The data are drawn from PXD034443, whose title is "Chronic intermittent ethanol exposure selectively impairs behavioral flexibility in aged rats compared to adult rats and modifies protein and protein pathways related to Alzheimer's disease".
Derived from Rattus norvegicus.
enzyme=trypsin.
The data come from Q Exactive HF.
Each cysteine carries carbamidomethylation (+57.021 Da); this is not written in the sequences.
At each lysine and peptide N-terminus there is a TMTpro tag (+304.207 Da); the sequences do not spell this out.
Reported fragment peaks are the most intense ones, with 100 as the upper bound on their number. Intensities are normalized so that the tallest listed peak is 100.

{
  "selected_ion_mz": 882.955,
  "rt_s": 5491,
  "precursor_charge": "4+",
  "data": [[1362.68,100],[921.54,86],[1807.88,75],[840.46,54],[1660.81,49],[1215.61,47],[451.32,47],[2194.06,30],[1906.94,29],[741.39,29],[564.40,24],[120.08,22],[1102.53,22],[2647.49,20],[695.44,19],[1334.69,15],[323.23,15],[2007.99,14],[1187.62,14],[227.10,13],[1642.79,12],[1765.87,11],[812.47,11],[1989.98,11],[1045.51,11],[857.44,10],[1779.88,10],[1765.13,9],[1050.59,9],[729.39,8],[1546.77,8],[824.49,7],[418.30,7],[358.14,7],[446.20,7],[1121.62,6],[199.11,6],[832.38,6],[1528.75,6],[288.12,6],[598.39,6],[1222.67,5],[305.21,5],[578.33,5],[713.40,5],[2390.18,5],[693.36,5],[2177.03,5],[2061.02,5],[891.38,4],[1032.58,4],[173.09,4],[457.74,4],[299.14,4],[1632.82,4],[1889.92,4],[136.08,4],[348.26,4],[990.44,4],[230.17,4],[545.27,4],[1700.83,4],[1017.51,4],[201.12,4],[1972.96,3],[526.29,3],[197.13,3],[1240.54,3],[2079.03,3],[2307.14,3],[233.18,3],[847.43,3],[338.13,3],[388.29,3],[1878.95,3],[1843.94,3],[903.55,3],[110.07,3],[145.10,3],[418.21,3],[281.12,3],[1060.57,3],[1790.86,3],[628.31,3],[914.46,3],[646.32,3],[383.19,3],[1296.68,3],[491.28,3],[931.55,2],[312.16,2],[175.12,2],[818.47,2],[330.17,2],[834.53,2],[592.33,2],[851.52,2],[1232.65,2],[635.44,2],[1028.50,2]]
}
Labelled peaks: {"451.32": "y1 +K", "564.40": "y2 +I", "695.44": "y3 +M", "824.49": "y4 +E", "921.54": "y5 +P", "1050.59": "y6 +E", "1121.62": "y7 +A", "1222.67": "y8 +T", "491.28": "b2 +GE", "592.33": "b3 +T", "729.39": "b4 +H", "857.44": "b5 +Q", "914.46": "b6 +G", "457.74": "b6²⁺", "1045.51": "b7 +M", "1102.53": "b8 +G", "1215.61": "b9 +L", "1362.68": "b10 +F", "1546.77": "b12 +PS", "1660.81": "b13 +N", "1807.88": "b14 +F", "1906.94": "b15 +V", "2007.99": "b16 +T", "2079.03": "b17 +A", "2194.06": "b18 +D", "2307.14": "b19 +L", "1032.58": "y6-H2O", "1528.75": "b12-H2O", "1642.79": "b13-H2O", "1790.86": "b14-NH3", "1889.92": "b15-NH3", "1989.98": "b16-H2O", "2061.02": "b17-H2O", "2177.03": "b18-NH3", "2390.18": "b20-H2O", "1017.51": "a7", "1187.62": "a9", "1334.69": "a10", "1632.82": "a13", "1779.88": "a14", "1878.95": "a15", "145.10": "int. TA-CO", "173.09": "int. TA", "199.11": "int. EP-CO", "201.12": "int. VT", "227.10": "int. EP", "281.12": "int. PSN-H2O", "288.12": "int. TAD", "299.14": "int. PSN", "312.16": "int. DLT-H2O", "330.17": "int. DLT", "358.14": "int. PEM", "446.20": "int. FPSN", "545.27": "int. PSNFV", "646.32": "int. PSNFVT", "110.07": "imm. H", "120.08": "imm. F", "305.21": "whole tag"}
Ranked matches:
- GETHQGMGLFPSNFVTADLTAEPEMIK	99%
Modified residues: only the fixed ones | Monoisotopic mass: 3527.7926 Da | Bonds covered: 24 of 26 | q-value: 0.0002 | Protein's organism: Rattus norvegicus | Neutral mass: 3527.791 Da | Order not shown by the fragments: G1-E2, P11-S12